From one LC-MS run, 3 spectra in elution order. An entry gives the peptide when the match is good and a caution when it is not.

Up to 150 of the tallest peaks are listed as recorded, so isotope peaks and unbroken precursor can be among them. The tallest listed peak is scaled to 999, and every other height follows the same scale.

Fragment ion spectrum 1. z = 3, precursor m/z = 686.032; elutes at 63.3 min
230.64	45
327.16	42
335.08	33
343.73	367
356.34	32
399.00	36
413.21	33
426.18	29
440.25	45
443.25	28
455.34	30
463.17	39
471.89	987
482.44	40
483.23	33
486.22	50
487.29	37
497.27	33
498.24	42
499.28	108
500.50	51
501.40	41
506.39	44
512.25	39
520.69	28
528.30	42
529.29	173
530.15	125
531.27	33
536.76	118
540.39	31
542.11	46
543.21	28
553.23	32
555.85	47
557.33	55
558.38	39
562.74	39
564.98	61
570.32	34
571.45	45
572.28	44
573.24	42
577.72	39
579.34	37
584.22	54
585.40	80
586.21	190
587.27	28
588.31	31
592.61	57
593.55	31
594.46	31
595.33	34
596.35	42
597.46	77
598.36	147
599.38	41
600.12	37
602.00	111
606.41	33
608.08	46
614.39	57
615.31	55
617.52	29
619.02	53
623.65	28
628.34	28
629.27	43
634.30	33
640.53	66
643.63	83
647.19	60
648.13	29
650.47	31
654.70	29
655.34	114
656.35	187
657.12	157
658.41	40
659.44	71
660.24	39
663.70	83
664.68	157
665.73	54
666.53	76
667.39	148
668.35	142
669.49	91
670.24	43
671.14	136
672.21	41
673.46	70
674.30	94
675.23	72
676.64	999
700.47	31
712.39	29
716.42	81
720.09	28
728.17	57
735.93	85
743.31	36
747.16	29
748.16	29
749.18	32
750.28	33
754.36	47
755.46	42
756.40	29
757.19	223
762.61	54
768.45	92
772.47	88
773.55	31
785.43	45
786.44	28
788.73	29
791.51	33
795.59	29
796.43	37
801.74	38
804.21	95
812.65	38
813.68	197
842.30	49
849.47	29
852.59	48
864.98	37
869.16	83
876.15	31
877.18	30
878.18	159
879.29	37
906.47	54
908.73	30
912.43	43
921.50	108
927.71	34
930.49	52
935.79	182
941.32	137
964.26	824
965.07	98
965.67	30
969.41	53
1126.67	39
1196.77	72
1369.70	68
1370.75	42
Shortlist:
1) KGDELEAVVLSIDPERER via the M+1 peak - firm
Matched peaks: {"343.73": "y5++", "757.19": "y13++", "813.68": "y14++", "878.18": "y15++", "935.79": "y16++", "964.26": "y17++", "743.31": "b7", "1369.70": "b13", "598.36": "y10-H2O++", "869.16": "y15-H2O++", "655.34": "b6-NH3", "676.64": "b13-H2O++", "941.32": "b17++ or b9", "1370.75": "b13 isotope"}

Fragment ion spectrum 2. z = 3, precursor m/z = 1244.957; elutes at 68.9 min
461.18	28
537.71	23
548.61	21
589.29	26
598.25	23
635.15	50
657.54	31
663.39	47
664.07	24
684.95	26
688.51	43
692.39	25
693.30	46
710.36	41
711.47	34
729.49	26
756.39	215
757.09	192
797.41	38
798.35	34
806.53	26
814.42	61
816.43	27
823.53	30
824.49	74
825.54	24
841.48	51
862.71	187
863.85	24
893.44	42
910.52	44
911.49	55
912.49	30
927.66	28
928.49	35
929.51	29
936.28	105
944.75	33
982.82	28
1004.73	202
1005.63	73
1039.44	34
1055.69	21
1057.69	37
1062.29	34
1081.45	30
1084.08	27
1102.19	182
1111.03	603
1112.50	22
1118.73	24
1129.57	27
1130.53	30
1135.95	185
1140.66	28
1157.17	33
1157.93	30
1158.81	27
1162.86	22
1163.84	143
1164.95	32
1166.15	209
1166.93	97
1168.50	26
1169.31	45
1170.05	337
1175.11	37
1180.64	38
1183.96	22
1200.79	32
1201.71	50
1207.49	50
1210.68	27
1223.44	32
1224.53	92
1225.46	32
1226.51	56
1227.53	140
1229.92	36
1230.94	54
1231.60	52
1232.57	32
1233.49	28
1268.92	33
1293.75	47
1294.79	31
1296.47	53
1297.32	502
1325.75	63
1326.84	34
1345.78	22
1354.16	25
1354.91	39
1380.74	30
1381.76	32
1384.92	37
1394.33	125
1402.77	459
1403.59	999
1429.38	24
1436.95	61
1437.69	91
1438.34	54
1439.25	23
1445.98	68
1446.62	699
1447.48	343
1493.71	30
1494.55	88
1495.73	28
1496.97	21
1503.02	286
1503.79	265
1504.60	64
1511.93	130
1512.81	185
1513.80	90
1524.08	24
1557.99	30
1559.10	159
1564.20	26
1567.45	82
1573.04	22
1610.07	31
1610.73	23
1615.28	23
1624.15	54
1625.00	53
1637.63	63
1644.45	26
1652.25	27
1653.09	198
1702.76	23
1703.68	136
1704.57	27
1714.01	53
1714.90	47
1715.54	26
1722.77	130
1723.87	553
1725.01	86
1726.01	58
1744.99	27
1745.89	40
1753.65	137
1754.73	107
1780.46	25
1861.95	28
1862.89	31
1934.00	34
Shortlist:
1) LITTGNQLSPDMIQ[Deamidated]PDHFPDWGPNIQKVEGDLR - tentative
Matched peaks: {"589.29": "y5", "688.51": "y6", "816.43": "y7", "1057.69": "y9", "1325.75": "y12", "1511.93": "y13", "756.39": "y13++", "1723.87": "y15", "862.71": "y15++", "936.28": "y16++", "1004.73": "y17++", "1297.32": "y22++", "1403.59": "y24++", "1446.62": "y25++", "1503.02": "y26++", "1567.45": "y27++", "1653.09": "y29++", "1703.68": "y30++", "1135.95": "y30+++", "1753.65": "y31++", "1170.05": "y31+++", "841.48": "b8", "928.49": "b9", "1140.66": "b11", "1610.73": "b15", "1166.15": "y20-H2O++", "1394.33": "y24-H2O++", "1437.69": "y25-H2O++", "1111.03": "y19++ or b30+++", "1224.53": "b22-NH3++ or b22-H2O++", "1326.84": "y12 isotope", "1725.01": "y15 isotope"}

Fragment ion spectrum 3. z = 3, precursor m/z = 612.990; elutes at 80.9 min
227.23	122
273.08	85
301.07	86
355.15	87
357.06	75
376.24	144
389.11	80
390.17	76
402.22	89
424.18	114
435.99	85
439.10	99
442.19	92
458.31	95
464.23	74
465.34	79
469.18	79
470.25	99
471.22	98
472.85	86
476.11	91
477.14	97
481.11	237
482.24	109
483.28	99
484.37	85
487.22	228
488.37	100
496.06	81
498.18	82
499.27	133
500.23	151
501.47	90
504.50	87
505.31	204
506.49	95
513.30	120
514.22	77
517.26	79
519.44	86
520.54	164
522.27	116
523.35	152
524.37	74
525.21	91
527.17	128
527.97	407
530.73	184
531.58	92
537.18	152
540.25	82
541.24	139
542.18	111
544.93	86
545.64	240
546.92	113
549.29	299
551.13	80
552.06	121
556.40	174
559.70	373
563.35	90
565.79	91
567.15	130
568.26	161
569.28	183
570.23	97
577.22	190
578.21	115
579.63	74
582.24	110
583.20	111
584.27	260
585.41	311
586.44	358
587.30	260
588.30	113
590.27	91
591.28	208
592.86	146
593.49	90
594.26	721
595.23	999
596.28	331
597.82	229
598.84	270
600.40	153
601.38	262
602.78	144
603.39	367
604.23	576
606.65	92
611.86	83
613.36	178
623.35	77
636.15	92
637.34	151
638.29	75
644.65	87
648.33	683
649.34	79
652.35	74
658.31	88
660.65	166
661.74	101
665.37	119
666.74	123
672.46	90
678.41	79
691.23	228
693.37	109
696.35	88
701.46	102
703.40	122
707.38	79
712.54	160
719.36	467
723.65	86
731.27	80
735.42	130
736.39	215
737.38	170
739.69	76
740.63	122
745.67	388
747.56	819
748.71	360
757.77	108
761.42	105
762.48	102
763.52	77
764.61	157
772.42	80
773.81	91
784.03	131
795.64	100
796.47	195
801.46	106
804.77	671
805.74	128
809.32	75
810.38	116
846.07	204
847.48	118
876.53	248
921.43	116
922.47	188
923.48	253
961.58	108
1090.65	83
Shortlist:
1) [Carbamyl]-AIHAIVVENQDVDTAAK - fair
Matched peaks: {"505.31": "y5", "604.23": "y6", "719.36": "y7", "847.48": "y8", "424.18": "y8++", "595.23": "y11++", "701.46": "y13++", "549.29": "b5", "648.33": "b6", "747.56": "b7", "876.53": "b8", "559.70": "b10++", "810.38": "b15++", "846.07": "b16++", "649.34": "b6 isotope", "748.71": "b7 isotope"}

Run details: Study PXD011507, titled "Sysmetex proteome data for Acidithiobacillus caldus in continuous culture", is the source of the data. The sample comes from Acidithiobacillus caldus. Reference proteome of the acidophilic sulfur-oxidising bacterium Acidithiobacillus caldus grown axenically in continuous culture, part of a biomining project studying planktonic and biofilm cells of single and mixed acidophile cultures on chalcopyrite. Recorded for this sample: strain: DSM 8584; genome: GCF_000175575.2; setting: axenic continuous culture, 38 °C; medium: Mackintosh basal salt medium with 5 mM potassium tetrathionate, pH 2.0. Proteolysis was carried out with trypsin. Precursors were fragmented using CID; instrument: LTQ Orbitrap Elite. MS2 resolution: low (0.5 m/z tolerance).